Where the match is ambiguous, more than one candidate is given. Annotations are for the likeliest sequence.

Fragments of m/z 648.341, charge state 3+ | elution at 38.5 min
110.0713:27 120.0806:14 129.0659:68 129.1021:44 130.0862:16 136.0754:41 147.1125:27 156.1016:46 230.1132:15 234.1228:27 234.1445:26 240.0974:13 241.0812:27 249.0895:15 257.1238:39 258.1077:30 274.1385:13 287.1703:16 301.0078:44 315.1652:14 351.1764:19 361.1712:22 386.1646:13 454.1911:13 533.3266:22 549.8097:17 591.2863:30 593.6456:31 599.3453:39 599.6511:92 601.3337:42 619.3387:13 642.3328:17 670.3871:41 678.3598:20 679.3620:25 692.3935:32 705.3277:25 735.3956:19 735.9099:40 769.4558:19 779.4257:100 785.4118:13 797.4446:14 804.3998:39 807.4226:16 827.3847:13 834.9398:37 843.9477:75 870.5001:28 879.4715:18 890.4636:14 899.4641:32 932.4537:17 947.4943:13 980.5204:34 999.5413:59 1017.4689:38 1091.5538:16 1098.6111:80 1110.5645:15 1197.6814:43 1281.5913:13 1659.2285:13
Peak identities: 147.1125: y1 | 234.1445: y2 | 533.3266: y4 | 670.3871: y5 | 769.4558: y6 | 870.5001: y7 | 999.5413: y8 | 1098.6111: y9 | 549.8097: y9 2+ | 1197.6814: y10 | 599.3453: y10 2+ | 692.3935: y12 2+ | 735.9099: y13 2+ | 779.4257: y14 2+ | 843.9477: y15 2+ | 129.0659: b2 | 257.1238: b3 | 386.1646: b4 | 129.1021: y1-H2O | 130.0862: y1-NH3 | 834.9398: y15-H2O 2+ | 899.4641: y16-NH3 2+ | 240.0974: b3-NH3 | 827.3847: b9-H2O | 642.3328: prec-H2O 3+ | 230.1132: internal QE-CO | 258.1077: internal QE | 274.1385: internal SSV | 361.1712: internal SSSV | 110.0713: immonium H
Best match: GAQESSSVVVETVHK[+72.0211]VSK - fairly confident, 85% / anything else - doubtful, 15%
PTMs: lactylation on K15; Theoretical neutral mass: 1942.0007 Da; Bond coverage: 14 of 17; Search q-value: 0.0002; Neutral mass: 1942.001 Da; Order not shown by the fragments: G1-A2, S7-V8, K15-V16

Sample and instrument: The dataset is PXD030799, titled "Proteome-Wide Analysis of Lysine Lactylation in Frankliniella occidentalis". Sample from Frankliniella sp. BIOUG14947-G11. Whole thrips ground in liquid nitrogen, urea lysis, TCA precipitation, trypsin digestion, anti-L-lactyllysine antibody immunoaffinity enrichment; nanoLC reversed-phase C18, 60 min gradient, Orbitrap data-dependent MS/MS (HCD). Sample conditions: material: whole insect; extract: anti-lactyllysine immunoaffinity enrichment. The protease here was trypsin. Mass spectrometer: Q Exactive HF. Fragmentation method: HCD.